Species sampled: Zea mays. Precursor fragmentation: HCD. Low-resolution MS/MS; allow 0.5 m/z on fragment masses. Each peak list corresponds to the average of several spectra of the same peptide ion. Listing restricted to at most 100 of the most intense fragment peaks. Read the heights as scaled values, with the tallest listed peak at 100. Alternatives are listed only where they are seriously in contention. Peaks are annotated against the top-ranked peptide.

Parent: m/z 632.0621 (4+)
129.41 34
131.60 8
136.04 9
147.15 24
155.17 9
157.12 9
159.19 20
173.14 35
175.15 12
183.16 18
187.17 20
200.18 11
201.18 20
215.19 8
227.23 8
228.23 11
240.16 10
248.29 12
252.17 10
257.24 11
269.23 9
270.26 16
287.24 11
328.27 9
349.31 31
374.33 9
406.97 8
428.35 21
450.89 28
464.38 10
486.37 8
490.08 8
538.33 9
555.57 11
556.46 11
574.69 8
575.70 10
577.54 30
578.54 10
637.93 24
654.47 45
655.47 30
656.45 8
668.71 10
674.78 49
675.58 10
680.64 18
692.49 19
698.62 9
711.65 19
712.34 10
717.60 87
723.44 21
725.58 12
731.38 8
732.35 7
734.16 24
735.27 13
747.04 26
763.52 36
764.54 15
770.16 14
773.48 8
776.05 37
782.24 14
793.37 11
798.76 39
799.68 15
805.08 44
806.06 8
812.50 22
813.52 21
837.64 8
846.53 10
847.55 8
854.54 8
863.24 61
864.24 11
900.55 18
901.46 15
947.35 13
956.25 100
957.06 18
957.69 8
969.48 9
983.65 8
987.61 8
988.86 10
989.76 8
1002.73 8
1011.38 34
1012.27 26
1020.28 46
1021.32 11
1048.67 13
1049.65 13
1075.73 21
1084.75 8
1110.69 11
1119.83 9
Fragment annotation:
147.15 → y1
159.19 → Imm-W
173.14 → a2
183.16 → b2-18
201.18 → b2
248.29 → y2
270.26 → b3-18
349.31 → y3
464.38 → y4
490.08 → y13^3
577.54 → y5
578.54 → y5 M+1
692.49 → y6
698.62 → y12^2
734.16 → y13^2
763.52 → y7
764.54 → y7 M+1
773.48 → a7
776.05 → y20^3
798.76 → y14^2
863.24 → y15^2
900.55 → y8
956.25 → y16^2
1020.28 → y17^2
1110.69 → y10
1119.83 → y19^2
Candidates, best first:
* LSSAQQWEEAREPLHADIDTTK, 0.99
Modified residues: none | Molecular formula: C108H169N31O39 | Theoretical neutral mass: 2524.2194 Da | Intensity explained: 37% | Bonds covered: 17 of 21 | Order not shown by the fragments: L1-S2, A4-Q5, R11-E12, P13-L14